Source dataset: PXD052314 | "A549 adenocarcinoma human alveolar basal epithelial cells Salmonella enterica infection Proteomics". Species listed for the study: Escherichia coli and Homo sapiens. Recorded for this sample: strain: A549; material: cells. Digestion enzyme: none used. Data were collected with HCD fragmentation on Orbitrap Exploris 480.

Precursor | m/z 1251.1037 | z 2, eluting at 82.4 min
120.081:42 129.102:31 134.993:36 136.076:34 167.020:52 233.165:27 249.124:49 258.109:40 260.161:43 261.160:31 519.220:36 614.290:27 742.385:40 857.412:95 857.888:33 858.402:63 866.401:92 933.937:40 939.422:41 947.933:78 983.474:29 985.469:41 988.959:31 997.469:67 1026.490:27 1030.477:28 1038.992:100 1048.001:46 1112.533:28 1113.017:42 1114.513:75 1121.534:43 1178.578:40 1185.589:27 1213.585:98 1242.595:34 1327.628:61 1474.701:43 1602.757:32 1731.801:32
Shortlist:
#1 DLDRNKDQEVNFQEYVTFLGA [99%]
Mods: none | Chemical formula: C110H165N29O38 | Mass error: +2.3 ppm | Source protein: Protein S100-A6 (S100A6, P06703) | Order not fixed by the main ion series: D1-N5, L19-A21
Fragment matches:
120.081 immonium F
136.076 immonium Y
233.165 int(FL-CO)
249.124 int(TF)
258.109 int(QE)
260.161 y3
261.160 int(FL)
519.220 int(NFQE)
614.290 b5
742.385 b6
857.412 b7
857.888 b14-NH3 2+
866.401 b14 2+
939.422 b15-NH3 2+
947.933 b15 2+
985.469 b8
988.959 b16-NH3 2+
997.469 b16 2+
1038.992 b17-H2O 2+
1048.001 b17 2+
1113.017 b18-NH3 2+
1114.513 b9
1121.534 b18 2+
1185.589 a10
1213.585 b10
1242.595 precursor-NH3 2+
1327.628 b11
1474.701 b12
1602.757 b13
1731.801 b14